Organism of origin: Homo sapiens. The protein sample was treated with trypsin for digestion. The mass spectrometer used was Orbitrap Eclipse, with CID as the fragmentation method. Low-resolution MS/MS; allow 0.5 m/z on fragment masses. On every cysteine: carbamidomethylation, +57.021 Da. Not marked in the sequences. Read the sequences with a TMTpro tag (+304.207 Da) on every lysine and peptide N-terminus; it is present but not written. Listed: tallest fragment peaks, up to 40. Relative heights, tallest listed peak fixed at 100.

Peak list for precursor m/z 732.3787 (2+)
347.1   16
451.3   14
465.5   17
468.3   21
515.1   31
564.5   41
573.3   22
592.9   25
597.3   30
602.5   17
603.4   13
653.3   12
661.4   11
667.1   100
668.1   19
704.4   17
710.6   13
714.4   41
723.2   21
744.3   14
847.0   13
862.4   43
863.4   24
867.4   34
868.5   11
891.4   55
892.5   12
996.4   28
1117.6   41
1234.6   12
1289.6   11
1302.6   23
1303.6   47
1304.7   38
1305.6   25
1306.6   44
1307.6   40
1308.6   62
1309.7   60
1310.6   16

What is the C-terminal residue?
R, that is, arginine.

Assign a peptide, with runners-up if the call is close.
YEFFPEATR (confidence 99%)

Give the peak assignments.
891.4 (b4+) | 1117.6 (b6+) | 867.4 (y7+) | 597.3 (b2+) | 996.4 (y8+) | 573.3 (y5+) | 723.2 (precursor-H2O++) | 468.3 (b1+) | 347.1 (y3+) | 744.3 (b3+) | 892.5 (b4+ M+1) | 1289.6 (b8+) | 868.5 (y7+ M+1)

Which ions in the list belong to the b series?
b1, b2, b3, b4, b6 and b8.

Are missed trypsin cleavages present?
None.

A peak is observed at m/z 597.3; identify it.
The peak at m/z 597.3 comes from b2+, that is, the first 2 residues (YE), charge 1+.

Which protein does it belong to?
F-box only protein 38 (FBXO38, Q6PIJ6), residues 1062 to 1070.